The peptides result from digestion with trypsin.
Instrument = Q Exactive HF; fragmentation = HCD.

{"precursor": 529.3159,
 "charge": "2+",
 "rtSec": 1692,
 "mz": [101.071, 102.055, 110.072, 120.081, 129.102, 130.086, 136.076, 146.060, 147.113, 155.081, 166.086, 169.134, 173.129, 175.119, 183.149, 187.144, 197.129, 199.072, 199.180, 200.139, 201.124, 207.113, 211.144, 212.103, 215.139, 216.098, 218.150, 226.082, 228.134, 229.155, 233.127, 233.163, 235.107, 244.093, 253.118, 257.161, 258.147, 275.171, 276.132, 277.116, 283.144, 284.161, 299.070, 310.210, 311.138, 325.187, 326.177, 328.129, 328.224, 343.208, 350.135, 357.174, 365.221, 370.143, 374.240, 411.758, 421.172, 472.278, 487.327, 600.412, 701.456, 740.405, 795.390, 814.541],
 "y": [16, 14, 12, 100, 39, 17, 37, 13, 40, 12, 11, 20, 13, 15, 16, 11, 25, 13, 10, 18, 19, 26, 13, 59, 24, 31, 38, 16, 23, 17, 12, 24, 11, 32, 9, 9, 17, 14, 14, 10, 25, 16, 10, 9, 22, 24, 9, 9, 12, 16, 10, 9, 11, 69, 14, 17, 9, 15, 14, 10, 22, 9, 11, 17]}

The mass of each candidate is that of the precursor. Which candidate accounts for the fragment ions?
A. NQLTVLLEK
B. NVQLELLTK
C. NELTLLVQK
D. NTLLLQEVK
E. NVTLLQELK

C
Counting the matched b and y ions gives 1 for A, 1 for B, 9 for C, 2 for D and 1 for E.

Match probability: 0.99
Assignments: 147.113 y(1); 275.171 y(2); 374.240 y(3); 487.327 y(4); 600.412 y(5); 701.456 y(6); 814.541 y(7); 244.093 b(2); 357.174 b(3); 129.102 y(1)-H2O; 130.086 y(1)-NH3; 257.161 y(2)-H2O; 258.147 y(2)-NH3; 226.082 b(2)-H2O; 216.098 a(2); 310.210 internal-LTL-H2O; 328.224 internal-LTL; 101.071 Q immonium; 102.055 E immonium